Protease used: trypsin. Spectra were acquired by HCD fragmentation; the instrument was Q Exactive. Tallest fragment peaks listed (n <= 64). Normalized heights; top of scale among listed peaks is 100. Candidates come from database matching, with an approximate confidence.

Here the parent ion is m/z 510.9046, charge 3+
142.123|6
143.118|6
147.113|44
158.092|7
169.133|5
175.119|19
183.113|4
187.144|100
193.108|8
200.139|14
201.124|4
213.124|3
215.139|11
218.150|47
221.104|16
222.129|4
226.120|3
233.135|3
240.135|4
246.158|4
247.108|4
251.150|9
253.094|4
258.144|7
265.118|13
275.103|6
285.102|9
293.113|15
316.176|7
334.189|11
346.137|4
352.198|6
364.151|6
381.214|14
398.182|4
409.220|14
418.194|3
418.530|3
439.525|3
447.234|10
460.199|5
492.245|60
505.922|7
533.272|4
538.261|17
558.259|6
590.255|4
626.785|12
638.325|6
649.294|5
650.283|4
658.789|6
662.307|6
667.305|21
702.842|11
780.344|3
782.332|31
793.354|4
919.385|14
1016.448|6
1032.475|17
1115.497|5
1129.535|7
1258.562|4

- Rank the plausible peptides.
  TLHM[Oxidation]LHDEEYAR
Confidence in the match: 99%

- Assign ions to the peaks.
  y1-NH3 at 158.092 | y1 at 175.119 | a2 at 187.144 | b2 at 215.139 | y2 at 246.158 | int(LH) at 251.150 | int(HD) at 253.094 | int(EY-CO) at 265.118 | int(EY-H2O) at 275.103 | int(HM[Oxidation]) at 285.102 | int(EY) at 293.113 | b3-H2O at 334.189 | int(EYA-H2O) at 346.137 | b3 at 352.198 | int(EYA) at 364.151 | y3 at 409.220 | y10³⁺ at 439.525 | y7²⁺ at 460.199 | y4 at 538.261 | y9-CH4SO²⁺ at 558.259 | y9²⁺ at 590.255 | y10-CH4SO²⁺ at 626.785 | y5-H2O at 649.294 | y5-NH3 at 650.283 | y10²⁺ at 658.789 | y5 at 667.305 | y6 at 782.332 | y7 at 919.385 | y8 at 1032.475